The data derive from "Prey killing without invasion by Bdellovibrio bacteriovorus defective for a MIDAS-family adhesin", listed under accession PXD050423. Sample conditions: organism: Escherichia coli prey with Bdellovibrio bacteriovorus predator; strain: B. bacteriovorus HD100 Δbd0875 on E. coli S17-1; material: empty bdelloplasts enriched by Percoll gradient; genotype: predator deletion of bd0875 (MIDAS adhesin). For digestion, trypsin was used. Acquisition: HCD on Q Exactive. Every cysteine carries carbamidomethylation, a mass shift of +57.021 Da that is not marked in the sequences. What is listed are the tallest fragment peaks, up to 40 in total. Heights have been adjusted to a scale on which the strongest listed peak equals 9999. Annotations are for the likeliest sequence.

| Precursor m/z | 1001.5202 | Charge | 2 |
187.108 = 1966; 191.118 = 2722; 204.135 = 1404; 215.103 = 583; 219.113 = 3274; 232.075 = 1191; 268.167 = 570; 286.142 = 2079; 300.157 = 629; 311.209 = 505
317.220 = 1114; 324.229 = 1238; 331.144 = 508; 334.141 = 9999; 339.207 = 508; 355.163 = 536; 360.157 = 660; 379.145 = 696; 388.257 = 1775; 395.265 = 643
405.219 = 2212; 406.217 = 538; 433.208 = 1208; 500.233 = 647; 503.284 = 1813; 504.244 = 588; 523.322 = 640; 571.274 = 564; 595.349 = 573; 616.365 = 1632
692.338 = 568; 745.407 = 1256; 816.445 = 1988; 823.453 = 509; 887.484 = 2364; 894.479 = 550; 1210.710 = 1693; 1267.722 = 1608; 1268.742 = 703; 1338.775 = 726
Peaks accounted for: y2 +GK 204.135, y3 +L 317.220, y4 +A 388.257, y5 +D 503.284, y6 +L 616.365, y7 +E 745.407, y8 +A 816.445, y9 +A 887.484, y12 +PLL 1210.710, y13 +G 1267.722, y14 +A 1338.775, b2 +FA 219.113, b3 +D 334.141, b4 +V 433.208, b5 +A 504.244, y2-NH3 187.108, a2 191.118, internal-DV 215.103, internal-AC 232.075, internal-GPL 268.167, internal-ADV 286.142, internal-LDA 300.157, internal-PLL 324.229, internal-VAC 331.144, internal-PLLA 395.265, internal-PLLAAE 595.349
Peptide call: FADVACAGPLLAAELDALGK (99%)
Modifications: only the fixed ones
Chemical formula: C89H144N22O28S
Matched intensity: 82%
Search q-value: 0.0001
Measured neutral mass: 2001.026 Da
Order not fixed by the main ion series: F1-A2, P9-L11, G19-K20